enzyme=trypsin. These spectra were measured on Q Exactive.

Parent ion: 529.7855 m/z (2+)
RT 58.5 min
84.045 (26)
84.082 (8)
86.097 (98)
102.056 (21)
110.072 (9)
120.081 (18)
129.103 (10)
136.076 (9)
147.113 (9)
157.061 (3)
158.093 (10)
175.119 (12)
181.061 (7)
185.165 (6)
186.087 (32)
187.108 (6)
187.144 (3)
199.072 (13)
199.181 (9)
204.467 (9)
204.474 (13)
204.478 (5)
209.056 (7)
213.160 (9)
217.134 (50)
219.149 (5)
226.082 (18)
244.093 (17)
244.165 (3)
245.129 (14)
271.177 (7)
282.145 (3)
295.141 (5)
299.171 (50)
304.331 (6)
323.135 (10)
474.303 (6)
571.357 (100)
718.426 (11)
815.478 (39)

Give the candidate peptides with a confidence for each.
1) ENPFPTVVR (99%)

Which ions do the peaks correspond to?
{"84.045": "imm E-H2O", "102.056": "a1+", "120.081": "imm F", "158.093": "y1-NH3+", "175.119": "y1+", "226.082": "b2-H2O+", "244.093": "b2+", "323.135": "b3-H2O+", "474.303": "y4+", "571.357": "y5+", "718.426": "y6+", "815.478": "y7+"}